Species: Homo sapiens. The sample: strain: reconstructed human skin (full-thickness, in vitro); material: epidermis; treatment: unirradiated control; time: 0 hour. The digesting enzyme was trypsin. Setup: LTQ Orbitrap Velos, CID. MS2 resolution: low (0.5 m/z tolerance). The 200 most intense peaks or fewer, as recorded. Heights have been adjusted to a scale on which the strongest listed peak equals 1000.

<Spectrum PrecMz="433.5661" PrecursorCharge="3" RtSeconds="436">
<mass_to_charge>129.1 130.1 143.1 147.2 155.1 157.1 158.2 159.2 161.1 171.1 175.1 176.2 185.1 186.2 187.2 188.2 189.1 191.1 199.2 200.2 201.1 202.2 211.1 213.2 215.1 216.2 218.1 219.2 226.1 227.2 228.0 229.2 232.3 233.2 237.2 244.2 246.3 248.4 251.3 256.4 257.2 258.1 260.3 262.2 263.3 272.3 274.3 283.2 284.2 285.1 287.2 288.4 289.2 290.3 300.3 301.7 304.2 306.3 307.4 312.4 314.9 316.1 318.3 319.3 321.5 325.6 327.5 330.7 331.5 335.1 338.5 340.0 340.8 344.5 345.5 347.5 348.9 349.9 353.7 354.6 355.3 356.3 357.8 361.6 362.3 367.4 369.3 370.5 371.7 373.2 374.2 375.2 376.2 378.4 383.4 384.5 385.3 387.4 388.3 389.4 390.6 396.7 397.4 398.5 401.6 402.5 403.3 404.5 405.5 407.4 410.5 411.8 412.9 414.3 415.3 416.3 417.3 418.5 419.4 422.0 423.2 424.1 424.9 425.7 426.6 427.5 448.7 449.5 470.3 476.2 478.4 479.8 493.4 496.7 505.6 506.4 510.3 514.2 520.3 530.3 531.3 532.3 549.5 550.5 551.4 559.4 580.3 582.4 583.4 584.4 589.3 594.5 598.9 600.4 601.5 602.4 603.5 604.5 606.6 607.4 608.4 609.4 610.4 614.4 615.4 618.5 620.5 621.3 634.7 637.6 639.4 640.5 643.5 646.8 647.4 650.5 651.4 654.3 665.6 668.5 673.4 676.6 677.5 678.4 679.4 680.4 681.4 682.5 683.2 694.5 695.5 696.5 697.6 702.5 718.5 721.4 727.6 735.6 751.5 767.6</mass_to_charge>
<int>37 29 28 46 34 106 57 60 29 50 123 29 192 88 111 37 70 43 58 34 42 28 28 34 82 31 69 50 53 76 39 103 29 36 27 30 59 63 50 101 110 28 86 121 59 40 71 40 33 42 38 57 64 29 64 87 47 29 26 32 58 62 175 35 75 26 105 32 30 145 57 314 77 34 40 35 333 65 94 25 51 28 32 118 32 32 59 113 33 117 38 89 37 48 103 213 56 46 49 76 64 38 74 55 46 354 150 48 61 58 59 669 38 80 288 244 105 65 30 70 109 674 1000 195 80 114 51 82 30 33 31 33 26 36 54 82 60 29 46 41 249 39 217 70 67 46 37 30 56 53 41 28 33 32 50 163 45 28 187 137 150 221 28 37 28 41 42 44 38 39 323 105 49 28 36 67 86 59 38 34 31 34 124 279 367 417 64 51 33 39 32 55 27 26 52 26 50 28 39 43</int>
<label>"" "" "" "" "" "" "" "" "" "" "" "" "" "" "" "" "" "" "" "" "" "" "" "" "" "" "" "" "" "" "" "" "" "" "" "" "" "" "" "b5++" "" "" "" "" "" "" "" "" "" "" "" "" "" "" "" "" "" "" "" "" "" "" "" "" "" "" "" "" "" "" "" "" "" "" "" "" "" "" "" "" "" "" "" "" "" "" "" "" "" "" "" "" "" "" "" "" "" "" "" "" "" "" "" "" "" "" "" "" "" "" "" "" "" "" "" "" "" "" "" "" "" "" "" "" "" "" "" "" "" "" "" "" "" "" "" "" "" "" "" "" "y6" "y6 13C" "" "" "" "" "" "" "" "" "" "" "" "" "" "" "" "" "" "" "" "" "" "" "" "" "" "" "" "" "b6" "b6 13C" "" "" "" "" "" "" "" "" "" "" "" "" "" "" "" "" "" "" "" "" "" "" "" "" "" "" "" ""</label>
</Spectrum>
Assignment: ASRPVQEQGGAKA
Match confidence: 0.90
Also possible: n/a
Modifications: none; Precursor mass error: +2.0 ppm; Backbone bonds with an ion: 3 of 12; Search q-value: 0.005; Protein match: Tumor necrosis factor receptor superfamily member 11A (TNFRSF11A, Q9Y6Q6); Position in protein: 604-616